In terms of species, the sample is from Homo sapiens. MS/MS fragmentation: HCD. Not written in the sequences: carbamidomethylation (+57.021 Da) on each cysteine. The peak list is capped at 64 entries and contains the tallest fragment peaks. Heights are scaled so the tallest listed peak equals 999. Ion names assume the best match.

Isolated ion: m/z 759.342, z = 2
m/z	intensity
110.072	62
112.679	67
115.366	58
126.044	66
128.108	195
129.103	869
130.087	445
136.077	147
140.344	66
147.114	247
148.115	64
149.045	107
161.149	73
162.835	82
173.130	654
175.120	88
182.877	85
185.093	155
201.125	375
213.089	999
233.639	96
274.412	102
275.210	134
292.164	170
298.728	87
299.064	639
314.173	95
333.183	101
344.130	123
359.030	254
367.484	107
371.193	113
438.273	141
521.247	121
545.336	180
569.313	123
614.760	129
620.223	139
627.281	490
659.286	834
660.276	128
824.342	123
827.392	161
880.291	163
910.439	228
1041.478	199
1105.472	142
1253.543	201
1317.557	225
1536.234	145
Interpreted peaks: y1 = 147.11; y2 = 275.21; y3 = 438.27; y4 = 569.31; y6 = 827.39; y8 = 1105.47; y10 = 1317.56; y10^2 = 659.29; b2 = 201.13; y1-H2O = 129.10; y1-NH3 = 130.09; y7-CH4SO = 910.44; y8-CH4SO = 1041.48; y10-CH4SO^2 = 627.28; a2 = 173.13; internal PDM = 344.13; immonium Y = 136.08
First choice: VTPDMM[Oxidation]EEMYKK
Certainty: 0.60
Other contenders: VTPDM[Oxidation]MEEMYKK, probability 0.40
The fragments leave the site open.
Protein match: Large ribosomal subunit protein uL18 (RPL5, P46777)
Location: 231-242